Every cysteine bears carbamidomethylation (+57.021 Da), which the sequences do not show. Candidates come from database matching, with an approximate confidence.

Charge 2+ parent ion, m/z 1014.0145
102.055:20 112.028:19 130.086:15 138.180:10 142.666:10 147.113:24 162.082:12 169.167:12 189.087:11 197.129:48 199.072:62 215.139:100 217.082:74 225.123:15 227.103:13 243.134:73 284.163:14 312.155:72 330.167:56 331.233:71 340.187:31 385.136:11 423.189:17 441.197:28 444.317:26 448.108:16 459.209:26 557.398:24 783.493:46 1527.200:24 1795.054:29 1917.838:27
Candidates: {"EISELEGENENPELIALK": "fairly confident, 90%"}
PTMs: none; Error: +1.9 ppm; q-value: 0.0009; Observed mass: 2026.014 Da; Residues whose order the peaks leave open: E1-I2, L5-N11, P12-E13, A16-L17
Peak assignments:
215.139	a2
217.082	int SE
243.134	b2
312.155	b3-H2O
331.233	y3
199.072	int SE-H2O
330.167	b3
783.493	y7
340.187	int PEL
441.197	b4-H2O
459.209	b4
444.317	y4
147.113	y1
557.398	y5
102.055	a1
225.123	b2-H2O
130.086	y1-NH3
227.103	int PE
189.087	int SE-CO

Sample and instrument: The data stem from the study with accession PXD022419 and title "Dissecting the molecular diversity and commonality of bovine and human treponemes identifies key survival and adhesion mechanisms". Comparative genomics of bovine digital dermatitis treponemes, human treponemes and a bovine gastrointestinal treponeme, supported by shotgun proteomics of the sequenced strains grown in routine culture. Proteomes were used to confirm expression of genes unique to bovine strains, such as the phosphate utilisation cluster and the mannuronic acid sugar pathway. Sample details: organism: Treponema pedis; material: cell pellet. Enzyme: trypsin. Instrument used: Q Exactive.